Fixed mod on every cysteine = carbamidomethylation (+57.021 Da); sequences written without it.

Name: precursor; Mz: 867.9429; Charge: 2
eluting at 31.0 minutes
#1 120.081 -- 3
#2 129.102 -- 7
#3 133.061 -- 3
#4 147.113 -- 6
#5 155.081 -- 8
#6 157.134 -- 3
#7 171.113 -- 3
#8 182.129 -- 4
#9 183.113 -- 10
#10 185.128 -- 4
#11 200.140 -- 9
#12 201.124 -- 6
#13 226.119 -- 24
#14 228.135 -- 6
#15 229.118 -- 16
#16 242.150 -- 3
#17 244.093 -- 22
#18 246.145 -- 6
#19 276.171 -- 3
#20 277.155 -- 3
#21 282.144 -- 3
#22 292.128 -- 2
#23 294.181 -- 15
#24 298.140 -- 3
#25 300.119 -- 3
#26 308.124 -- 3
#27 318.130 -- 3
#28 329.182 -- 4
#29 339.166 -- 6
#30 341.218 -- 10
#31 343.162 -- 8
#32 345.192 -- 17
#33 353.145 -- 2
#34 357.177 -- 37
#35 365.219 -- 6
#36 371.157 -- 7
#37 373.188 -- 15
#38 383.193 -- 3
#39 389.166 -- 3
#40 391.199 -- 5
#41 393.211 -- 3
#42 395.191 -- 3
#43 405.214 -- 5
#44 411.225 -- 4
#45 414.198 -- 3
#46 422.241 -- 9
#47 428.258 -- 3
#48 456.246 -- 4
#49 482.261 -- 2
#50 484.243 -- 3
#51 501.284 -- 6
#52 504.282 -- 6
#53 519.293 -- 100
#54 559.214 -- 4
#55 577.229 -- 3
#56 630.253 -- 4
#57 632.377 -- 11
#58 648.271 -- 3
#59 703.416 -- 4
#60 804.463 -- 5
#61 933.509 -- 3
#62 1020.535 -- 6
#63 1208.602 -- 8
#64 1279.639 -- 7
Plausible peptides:
  LDQVAGMSETALPGAFK (firm)
Modifications: none | Calculated monoisotopic mass: 1733.8658 Da | Precursor error: +3.1 ppm | Explained intensity: 76% | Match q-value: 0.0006 | Taxon: Homo sapiens | Observed mass: 1733.871 Da | Termini: one end was not made by the enzyme | Order taken from the database: L1-D2, G6-M7
Ion assignments:
#1 120.081 -- 3 [immonium F]
#2 129.102 -- 7 [y1-H2O+]
#3 133.061 -- 3 [n/a]
#4 147.113 -- 6 [y1+]
#5 155.081 -- 8 [int. PG]
#6 157.134 -- 3 [int. AL-CO]
#7 171.113 -- 3 [int. VA]
#8 182.129 -- 4 [n/a]
#9 183.113 -- 10 [n/a]
#10 185.128 -- 4 [int. AL]
#11 200.140 -- 9 [int. QV-CO]
#12 201.124 -- 6 [a2+]
#13 226.119 -- 24 [int. PGA]
#14 228.135 -- 6 [int. QV]
#15 229.118 -- 16 [b2+]
#16 242.150 -- 3 [n/a]
#17 244.093 -- 22 [int. DQ]
#18 246.145 -- 6 [n/a]
#19 276.171 -- 3 [y2-H2O+]
#20 277.155 -- 3 [y2-NH3+]
#21 282.144 -- 3 [n/a]
#22 292.128 -- 2 [n/a]
#23 294.181 -- 15 [y2+]
#24 298.140 -- 3 [n/a]
#25 300.119 -- 3 [int. SET-H2O]
#26 308.124 -- 3 [n/a]
#27 318.130 -- 3 [int. SET]
#28 329.182 -- 4 [a3+]
#29 339.166 -- 6 [b3-H2O+]
#30 341.218 -- 10 [n/a]
#31 343.162 -- 8 [int. DQV]
#32 345.192 -- 17 [n/a]
#33 353.145 -- 2 [n/a]
#34 357.177 -- 37 [b3+]
#35 365.219 -- 6 [y3+]
#36 371.157 -- 7 [n/a]
#37 373.188 -- 15 [int. PGAF]
#38 383.193 -- 3 [n/a]
#39 389.166 -- 3 [int. SETA]
#40 391.199 -- 5 [n/a]
#41 393.211 -- 3 [n/a]
#42 395.191 -- 3 [n/a]
#43 405.214 -- 5 [y4-NH3+]
#44 411.225 -- 4 [n/a]
#45 414.198 -- 3 [int. DQVA]
#46 422.241 -- 9 [y4+]
#47 428.258 -- 3 [n/a]
#48 456.246 -- 4 [b4+]
#49 482.261 -- 2 [n/a]
#50 484.243 -- 3 [n/a]
#51 501.284 -- 6 [n/a]
#52 504.282 -- 6 [n/a]
#53 519.293 -- 100 [y5+]
#54 559.214 -- 4 [n/a]
#55 577.229 -- 3 [n/a]
#56 630.253 -- 4 [n/a]
#57 632.377 -- 11 [y6+]
#58 648.271 -- 3 [n/a]
#59 703.416 -- 4 [y7+]
#60 804.463 -- 5 [y8+]
#61 933.509 -- 3 [y9+]
#62 1020.535 -- 6 [y10+]
#63 1208.602 -- 8 [y12+]
#64 1279.639 -- 7 [y13+]

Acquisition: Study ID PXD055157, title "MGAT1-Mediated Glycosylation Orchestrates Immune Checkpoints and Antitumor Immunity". The biological source of the sample is Homo sapiens. The enzyme used for digestion was trypsin. Instrument = Q Exactive Plus; fragmentation = HCD.